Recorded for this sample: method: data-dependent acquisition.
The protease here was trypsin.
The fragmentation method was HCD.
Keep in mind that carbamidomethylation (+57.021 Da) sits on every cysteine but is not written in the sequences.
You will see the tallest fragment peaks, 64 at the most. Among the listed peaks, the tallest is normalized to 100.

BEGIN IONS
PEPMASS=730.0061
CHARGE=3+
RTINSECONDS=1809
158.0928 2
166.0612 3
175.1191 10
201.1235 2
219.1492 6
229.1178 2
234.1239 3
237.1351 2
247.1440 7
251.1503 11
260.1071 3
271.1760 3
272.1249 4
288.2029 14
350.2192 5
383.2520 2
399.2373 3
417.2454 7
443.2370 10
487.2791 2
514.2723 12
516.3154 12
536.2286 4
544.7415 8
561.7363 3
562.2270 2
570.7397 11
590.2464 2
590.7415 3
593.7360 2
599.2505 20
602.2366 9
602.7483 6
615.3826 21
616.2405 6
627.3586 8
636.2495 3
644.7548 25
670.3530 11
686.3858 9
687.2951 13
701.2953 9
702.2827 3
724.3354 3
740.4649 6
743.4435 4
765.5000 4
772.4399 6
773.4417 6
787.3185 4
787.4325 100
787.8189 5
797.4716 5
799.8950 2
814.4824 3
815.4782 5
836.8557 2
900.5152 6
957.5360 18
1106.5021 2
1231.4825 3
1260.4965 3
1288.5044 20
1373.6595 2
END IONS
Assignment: LHVHDENN(-17.03)ECGIGDVVEIR
Est. probability: 35%
Lower-ranked matches: LHVHDEN(-17.03)NECGIGDVVEIR 35%; another sequence or form 30%
These differ only in where the modification sits.
Marked peaks for the first candidate: 158.0928 (y_1-NH3+), 175.1191 (y_1+), 201.1235 (int(VE-CO)), 229.1178 (int(VE)), 237.1351 (int(HV)), 251.1503 (b_2+), 271.1760 (y_2-NH3+), 272.1249 (int(GDV)), 288.2029 (y_2+), 350.2192 (b_3+), 399.2373 (y_3-H2O+), 417.2454 (y_3+), 487.2791 (b_4+), 516.3154 (y_4+), 536.2286 (b_9++), 615.3826 (y_5+), 616.2405 (b_10++), 644.7548 (b_11++), 701.2953 (b_12++), 724.3354 (prec-NH3+++), 787.3185 (b_14++), 787.4325 (y_7+), 787.8189 (b_14++ iso1), 836.8557 (b_15++), 900.5152 (y_8+), 957.5360 (y_9+), 1231.4825 (b_10+), 1288.5044 (b_11+)